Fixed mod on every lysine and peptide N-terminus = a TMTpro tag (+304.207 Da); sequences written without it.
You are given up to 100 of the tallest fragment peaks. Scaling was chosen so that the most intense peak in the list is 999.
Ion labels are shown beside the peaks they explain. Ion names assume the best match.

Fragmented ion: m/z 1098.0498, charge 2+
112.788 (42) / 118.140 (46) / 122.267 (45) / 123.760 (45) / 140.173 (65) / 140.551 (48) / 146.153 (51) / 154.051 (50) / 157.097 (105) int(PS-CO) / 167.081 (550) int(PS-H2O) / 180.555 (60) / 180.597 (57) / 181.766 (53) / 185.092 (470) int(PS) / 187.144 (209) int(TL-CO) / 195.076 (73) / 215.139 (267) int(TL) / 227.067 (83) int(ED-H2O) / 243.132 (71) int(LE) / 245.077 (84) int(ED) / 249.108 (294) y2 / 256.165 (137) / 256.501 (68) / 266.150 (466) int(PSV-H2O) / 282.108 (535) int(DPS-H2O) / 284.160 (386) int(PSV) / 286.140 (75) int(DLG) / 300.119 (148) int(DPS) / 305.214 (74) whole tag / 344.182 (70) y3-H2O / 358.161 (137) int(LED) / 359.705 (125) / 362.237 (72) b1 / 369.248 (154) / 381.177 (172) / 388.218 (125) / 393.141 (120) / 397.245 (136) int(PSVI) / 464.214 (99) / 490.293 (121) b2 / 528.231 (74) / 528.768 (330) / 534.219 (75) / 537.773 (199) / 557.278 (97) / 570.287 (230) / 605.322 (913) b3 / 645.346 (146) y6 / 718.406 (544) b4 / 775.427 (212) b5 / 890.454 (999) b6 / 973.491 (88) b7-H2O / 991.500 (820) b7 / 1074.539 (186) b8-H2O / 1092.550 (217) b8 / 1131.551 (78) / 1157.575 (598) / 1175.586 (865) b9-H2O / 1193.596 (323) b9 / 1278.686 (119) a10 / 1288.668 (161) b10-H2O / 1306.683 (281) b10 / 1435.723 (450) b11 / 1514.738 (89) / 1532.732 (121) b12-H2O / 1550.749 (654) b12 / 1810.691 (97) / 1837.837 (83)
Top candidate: GQDLGDTTTLEDPSVITE (very strong, 99%)
Modifications: only the fixed ones; Calculated mass: 2194.0813 Da; Intensity explained: 76%; Backbone bonds with an ion: 13 of 17; Species: Mus musculus; Residues the ladder does not order: P13-I16, T17-E18

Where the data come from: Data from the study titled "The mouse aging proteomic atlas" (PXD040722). The sample was obtained from Mus musculus. The sample: strain: C57BL/6J; genotype: wild type; mixed in run: ages 6, 15, 24 and 30 months. Proteins were digested with trypsin. Analysis was carried out on Orbitrap Fusion Lumos.